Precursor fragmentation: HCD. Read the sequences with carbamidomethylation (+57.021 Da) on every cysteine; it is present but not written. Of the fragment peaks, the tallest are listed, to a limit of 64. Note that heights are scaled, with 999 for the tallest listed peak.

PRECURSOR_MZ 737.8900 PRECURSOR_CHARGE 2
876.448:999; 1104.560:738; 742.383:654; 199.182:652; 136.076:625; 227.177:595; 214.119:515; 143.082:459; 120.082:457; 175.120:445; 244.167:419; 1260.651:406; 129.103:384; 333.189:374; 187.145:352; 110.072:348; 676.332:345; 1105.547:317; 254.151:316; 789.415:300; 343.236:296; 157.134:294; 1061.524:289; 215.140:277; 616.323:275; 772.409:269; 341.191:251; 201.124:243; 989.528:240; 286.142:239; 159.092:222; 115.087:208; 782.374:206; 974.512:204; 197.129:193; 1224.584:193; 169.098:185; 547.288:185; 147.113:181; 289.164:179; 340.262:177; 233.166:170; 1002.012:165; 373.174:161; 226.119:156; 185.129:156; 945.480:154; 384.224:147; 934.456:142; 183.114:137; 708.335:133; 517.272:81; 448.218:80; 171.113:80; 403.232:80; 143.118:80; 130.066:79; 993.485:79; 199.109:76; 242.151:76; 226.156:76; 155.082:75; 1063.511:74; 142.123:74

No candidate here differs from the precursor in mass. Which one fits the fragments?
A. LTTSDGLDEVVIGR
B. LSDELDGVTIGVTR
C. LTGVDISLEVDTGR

The answer is LTGVDISLEVDTGR, option C.

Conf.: probable, 90%
Ions assigned: y8 = 876.448; y10 = 1104.560; y1 = 175.120; a3 = 244.167; y12 = 1260.651; y3 = 333.189; a2 = 187.145; y6 = 676.332; b3-18 = 254.151; y7 = 789.415; b2 = 215.140; y9 = 989.528; b2-18 = 197.129; y5 = 547.288; internal TGVD = 373.174; y4 = 448.218